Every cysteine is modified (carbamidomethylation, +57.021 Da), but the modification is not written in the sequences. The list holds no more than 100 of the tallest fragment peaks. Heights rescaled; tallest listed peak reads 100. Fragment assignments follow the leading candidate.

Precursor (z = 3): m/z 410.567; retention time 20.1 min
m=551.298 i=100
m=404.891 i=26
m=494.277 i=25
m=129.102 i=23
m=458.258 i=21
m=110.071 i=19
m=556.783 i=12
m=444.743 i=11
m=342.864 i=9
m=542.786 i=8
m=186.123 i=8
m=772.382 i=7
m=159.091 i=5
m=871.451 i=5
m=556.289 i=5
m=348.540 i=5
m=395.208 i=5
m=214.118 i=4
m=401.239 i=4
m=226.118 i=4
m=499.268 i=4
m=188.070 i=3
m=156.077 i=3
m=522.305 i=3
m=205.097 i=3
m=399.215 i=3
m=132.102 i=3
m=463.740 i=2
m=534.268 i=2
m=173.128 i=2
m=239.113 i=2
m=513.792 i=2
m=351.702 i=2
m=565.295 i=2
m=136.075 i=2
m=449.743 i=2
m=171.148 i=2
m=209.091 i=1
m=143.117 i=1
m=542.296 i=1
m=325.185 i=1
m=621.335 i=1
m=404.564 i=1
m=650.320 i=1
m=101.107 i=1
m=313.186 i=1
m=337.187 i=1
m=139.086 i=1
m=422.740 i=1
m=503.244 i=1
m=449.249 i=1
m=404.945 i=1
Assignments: 205.10 -> y1, 395.21 -> y7^2, 444.74 -> y8^2, 494.28 -> y9^2, 551.30 -> y10^2, 772.38 -> y7-NH3, 871.45 -> y8-NH3, 542.30 -> y10-H2O^2, 542.79 -> y10-NH3^2, 226.12 -> b2-NH3, 325.19 -> b3-NH3, 101.11 -> a1, 404.56 -> parent-H2O^3, 404.89 -> parent-NH3^3, 186.12 -> NV-CO internal, 214.12 -> NV internal, 313.19 -> NVV internal, 159.09 -> immonium W
Call: KNVVGGRRSAW
Confidence: very strong
Monoisotopic mass: 1228.6789 Da
Share of listed intensity explained: 60%
Backbone bonds with an ion: 5 of 10
Species: Homo sapiens
Observed mass: 1228.679 Da
Residues the ladder does not order: G5-A10

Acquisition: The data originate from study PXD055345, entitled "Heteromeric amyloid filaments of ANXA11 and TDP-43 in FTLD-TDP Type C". The biological material was derived from Homo sapiens. Sample conditions: material: prefrontal cortex, sarkosyl-insoluble filament extract; clinical group: FTLD-TDP type C; extract: sarkosyl-insoluble, chymotrypsin digest; fraction: 4. Proteolytic enzyme: chymotrypsin. Run on Q Exactive Plus, fragmented with HCD.